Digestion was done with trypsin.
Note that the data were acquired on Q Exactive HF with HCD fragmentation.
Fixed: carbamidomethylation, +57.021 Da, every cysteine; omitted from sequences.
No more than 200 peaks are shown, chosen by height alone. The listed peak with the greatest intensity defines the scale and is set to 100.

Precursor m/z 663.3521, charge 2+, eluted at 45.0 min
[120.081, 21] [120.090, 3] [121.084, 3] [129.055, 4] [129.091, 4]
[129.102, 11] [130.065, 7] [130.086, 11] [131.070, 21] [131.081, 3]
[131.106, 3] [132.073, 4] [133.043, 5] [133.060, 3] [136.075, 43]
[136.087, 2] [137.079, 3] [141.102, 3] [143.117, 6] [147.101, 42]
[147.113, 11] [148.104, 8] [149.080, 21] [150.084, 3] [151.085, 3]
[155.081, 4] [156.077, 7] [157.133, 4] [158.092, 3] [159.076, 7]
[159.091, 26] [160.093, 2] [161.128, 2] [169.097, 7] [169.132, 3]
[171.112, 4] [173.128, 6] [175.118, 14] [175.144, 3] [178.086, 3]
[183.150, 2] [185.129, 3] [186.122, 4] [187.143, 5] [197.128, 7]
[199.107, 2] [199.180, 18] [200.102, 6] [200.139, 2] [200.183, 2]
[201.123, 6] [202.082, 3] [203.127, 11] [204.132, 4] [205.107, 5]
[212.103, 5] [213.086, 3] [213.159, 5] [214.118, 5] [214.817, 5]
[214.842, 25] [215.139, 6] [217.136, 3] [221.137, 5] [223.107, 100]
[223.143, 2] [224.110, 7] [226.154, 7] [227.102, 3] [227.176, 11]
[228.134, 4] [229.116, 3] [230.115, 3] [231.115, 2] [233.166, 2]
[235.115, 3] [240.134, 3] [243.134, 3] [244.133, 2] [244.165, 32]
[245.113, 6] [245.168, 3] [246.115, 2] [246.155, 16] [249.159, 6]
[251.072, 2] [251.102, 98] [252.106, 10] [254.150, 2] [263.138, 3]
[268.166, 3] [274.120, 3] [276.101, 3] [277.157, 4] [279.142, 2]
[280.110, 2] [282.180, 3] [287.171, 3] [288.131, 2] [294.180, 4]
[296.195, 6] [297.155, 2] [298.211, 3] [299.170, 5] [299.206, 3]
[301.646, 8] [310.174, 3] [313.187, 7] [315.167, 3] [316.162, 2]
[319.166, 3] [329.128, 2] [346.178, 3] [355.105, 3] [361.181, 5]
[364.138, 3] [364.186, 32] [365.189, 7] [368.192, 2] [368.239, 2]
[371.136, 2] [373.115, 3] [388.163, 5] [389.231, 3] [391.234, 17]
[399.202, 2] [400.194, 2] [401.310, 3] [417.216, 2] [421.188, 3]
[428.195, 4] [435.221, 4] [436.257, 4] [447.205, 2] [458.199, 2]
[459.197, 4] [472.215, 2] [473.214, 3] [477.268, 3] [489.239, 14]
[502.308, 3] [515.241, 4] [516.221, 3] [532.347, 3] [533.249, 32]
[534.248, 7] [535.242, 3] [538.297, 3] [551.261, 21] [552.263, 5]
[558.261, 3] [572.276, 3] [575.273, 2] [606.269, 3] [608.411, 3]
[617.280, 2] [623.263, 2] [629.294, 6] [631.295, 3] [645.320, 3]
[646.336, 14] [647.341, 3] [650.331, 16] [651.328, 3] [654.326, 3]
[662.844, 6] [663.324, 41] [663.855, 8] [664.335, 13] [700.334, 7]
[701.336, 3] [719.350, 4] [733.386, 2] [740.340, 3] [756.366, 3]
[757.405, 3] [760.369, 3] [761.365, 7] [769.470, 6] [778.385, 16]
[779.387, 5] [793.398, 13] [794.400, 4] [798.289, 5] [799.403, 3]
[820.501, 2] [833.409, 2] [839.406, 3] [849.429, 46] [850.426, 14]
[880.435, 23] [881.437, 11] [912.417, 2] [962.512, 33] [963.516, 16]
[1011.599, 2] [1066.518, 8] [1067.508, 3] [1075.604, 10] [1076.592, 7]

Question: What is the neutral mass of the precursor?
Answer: Mass (neutral) 1324.690 Da, computed as (m/z − 1.00728) × 2.

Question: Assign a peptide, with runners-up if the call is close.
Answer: SYILAQVCFPK
Posterior probability: 0.99

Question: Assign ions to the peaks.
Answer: imm F = 120.081; imm F iso1 = 121.084; y1-H2O = 129.102; y1-NH3 = 130.086; imm C(cam) = 133.043; imm Y = 136.075; imm Y iso1 = 137.079; y1 = 147.113; int. LA-CO = 157.133; int. LA = 185.129; int. IL-CO = 199.180; int. AQ = 200.102; int. QV-CO = 200.139; int. IL-CO iso1 = 200.183; a2 = 223.107; a2 iso1 = 224.110; y2-H2O = 226.154; int. IL = 227.176; int. QV = 228.134; y2 = 244.165; y2 iso1 = 245.168; b2 = 251.102; b2 iso1 = 252.106; int. ILA = 298.211; int. AQV = 299.170; int. LAQ = 313.187; b3-H2O = 346.178; b3 = 364.186; b3 iso1 = 365.189; int. QVC = 388.163; y3 = 391.234; int. AQVC = 459.197; b4 = 477.268; y9^2 = 538.297; y4 = 551.261; y4 iso1 = 552.263; y5 = 650.331; y6-NH3 = 761.365; y6 = 778.385; y6 iso1 = 779.387; y7 = 849.429; y7 iso1 = 850.426; y8 = 962.512; y8 iso1 = 963.516; y9 = 1075.604

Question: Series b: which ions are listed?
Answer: b2, b3 and b4.

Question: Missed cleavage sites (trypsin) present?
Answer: Zero.

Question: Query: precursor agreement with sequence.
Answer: theoretical_mz=663.3497; error=+3.5 ppm.

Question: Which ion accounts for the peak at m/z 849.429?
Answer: The signal at m/z 849.429 corresponds to y7, namely the last 7 residues (AQVCFPK), charge 1+.